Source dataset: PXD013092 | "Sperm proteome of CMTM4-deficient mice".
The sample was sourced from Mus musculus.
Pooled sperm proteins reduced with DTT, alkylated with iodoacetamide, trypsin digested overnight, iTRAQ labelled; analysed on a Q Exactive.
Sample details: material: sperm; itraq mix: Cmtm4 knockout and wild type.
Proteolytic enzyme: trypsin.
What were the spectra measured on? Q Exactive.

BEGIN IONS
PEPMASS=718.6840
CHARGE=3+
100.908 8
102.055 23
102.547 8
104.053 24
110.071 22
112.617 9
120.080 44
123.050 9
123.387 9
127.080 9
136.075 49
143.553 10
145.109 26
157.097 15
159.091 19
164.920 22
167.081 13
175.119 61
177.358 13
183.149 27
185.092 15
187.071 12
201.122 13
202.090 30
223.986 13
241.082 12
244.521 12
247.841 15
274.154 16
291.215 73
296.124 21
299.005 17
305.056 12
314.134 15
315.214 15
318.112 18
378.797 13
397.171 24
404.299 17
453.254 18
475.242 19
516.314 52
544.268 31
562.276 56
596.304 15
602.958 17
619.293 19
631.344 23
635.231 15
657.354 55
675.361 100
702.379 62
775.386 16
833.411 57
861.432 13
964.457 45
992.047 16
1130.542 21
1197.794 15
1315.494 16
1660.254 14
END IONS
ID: (+144.10)-GLC(+57.02)SLPSETTMMADIVER (prob. 0.99)
Modified residues: an iTRAQ 4-plex tag on the N-terminus and carbamidomethylation on C3; Chemical formula: C86[13C]3H152N23[15N]O31S3; Calculated mass: 2153.0288 Da; Mass error: +0.6 ppm; Explained intensity: 52%; Measured neutral mass: 2153.030 Da
Labelled peaks:
imm E: 102.055
imm M: 104.053
whole tag: 145.109
internal PS-CO: 157.097
internal PS-H2O: 167.081
y(1): 175.119
internal PS: 185.092
internal AD: 187.071
internal SL: 201.122
internal PSE-H2O: 296.124
internal PSE: 314.134
b(2): 315.214
internal MAD: 318.112
b(3): 475.242
y(4): 516.314
b(4)-H2O: 544.268
b(4): 562.276
y(5): 631.344
b(5)-H2O: 657.354
b(5): 675.361
y(6): 702.379
y(7): 833.411
y(8): 964.457